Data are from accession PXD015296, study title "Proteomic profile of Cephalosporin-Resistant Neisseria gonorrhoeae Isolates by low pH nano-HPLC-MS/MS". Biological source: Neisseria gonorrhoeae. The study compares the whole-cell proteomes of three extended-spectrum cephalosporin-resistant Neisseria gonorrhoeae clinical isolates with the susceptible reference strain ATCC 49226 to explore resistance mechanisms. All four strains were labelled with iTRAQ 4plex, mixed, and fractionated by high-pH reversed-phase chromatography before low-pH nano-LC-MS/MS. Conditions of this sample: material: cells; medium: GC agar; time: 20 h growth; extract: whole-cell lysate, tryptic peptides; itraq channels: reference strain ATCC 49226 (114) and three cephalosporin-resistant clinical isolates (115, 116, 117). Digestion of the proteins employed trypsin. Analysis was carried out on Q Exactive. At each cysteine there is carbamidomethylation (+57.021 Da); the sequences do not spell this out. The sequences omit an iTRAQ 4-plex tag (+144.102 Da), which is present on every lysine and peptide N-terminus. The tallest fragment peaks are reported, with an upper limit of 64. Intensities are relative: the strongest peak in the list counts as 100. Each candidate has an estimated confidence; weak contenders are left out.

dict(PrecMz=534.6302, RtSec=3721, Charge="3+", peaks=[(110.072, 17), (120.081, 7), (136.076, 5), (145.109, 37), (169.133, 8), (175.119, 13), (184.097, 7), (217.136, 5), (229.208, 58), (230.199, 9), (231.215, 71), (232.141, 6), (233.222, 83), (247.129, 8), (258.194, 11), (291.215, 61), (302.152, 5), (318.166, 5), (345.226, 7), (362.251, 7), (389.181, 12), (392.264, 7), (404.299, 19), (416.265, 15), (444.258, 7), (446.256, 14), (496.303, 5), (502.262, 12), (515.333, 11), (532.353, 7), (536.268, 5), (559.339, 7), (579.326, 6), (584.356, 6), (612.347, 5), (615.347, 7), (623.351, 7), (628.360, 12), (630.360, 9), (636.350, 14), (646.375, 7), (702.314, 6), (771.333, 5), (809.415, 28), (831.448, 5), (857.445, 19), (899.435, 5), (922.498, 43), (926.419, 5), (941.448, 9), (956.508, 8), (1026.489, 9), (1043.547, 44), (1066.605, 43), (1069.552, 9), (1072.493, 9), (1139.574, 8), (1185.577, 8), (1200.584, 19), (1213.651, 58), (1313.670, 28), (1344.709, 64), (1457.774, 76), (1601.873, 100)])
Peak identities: 291.215: y1, 404.299: y2, 532.353: y3, 857.445: y6, 956.508: y7, 1043.547: y8, 1213.651: y10, 258.194: b1, 446.256: b3, 559.339: b4, 646.375: b5, 515.333: y3-NH3, 628.360: b5-H2O, 230.199: a1, 1601.873: parent, 302.152: int MGI, 145.109: cleaved tag
Peptide call: LMGISVSSEQIK + a sodium ion in place of a proton (+21.982 Da) (site open)
How sure: highly likely
Source protein: Peptidyl-prolyl cis-trans isomerase (ppiD, A0A1D3H8T1)
Protein positions: 87-98
Organism: Neisseria gonorrhoeae
Measured neutral mass: 1600.869 Da